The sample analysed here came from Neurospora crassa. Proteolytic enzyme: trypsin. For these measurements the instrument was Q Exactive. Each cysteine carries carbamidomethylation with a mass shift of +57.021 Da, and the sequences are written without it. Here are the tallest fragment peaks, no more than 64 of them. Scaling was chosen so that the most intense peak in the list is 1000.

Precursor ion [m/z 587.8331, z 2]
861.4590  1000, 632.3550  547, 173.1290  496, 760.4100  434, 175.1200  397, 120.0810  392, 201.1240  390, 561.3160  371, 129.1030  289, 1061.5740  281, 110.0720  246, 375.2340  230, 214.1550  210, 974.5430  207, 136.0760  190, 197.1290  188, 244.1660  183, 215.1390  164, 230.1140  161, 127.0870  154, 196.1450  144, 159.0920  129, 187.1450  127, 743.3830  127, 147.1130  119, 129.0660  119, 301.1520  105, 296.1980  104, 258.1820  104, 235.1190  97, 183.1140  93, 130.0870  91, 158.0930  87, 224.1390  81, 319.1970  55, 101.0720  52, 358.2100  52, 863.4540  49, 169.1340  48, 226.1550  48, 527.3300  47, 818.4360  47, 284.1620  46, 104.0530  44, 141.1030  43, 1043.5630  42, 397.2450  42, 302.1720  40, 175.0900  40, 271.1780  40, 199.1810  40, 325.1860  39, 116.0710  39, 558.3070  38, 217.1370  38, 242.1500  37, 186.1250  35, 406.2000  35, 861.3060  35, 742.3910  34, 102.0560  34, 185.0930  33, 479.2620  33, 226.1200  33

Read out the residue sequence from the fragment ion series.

Charge 2+ and m/z 587.8331 put the neutral mass of the precursor at 1173.652 Da.

y-ion series, C-terminus onward, starting at 19.018 (water plus a proton):
y1 175.1200: +156.1022 = R
y3 375.2340: +200.1140 = tentatively L/I + S, or T + V, order unknown
y4 561.3160: +186.0820 = W
y5 632.3550: +71.0390 = A
y6 760.4100: +128.0550 = Q
y7 861.4590: +101.0490 = T
y8 974.5430: +113.0840 = L/I
y9 1061.5740: +87.0310 = S
From the final y ion to the full peptide (MH+): 113.08 = L/I

Together the steps give LSLTQAW[200.1140]R, with each open stretch written as its mass. I and L are not distinguished.

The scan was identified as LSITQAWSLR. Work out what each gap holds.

SL accounts for the 200.1140 gap (calc. 200.116).
Its calculated mass is 1173.651 Da, and the precursor gives 1173.652.

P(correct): 99%
Peak identities: {"861.4590": "y_7", "632.3550": "y_5", "173.1290": "a_2", "760.4100": "y_6", "175.1200": "y_1", "201.1240": "b_2", "561.3160": "y_4", "1061.5740": "y_9", "375.2340": "y_3", "974.5430": "y_8", "197.1290": "int. IT-H2O", "215.1390": "int. IT", "230.1140": "int. TQ", "159.0920": "immonium W", "187.1450": "int. IT-CO", "743.3830": "y_6-NH3", "301.1520": "int. TQA", "296.1980": "b_3-H2O", "183.1140": "b_2-H2O", "158.0930": "y_1-NH3", "101.0720": "immonium Q", "358.2100": "y_3-NH3", "284.1620": "int. SIT-H2O", "1043.5630": "y_9-H2O", "397.2450": "b_4-H2O", "302.1720": "int. SIT", "271.1780": "y_2-NH3", "479.2620": "y_8-NH3^2"}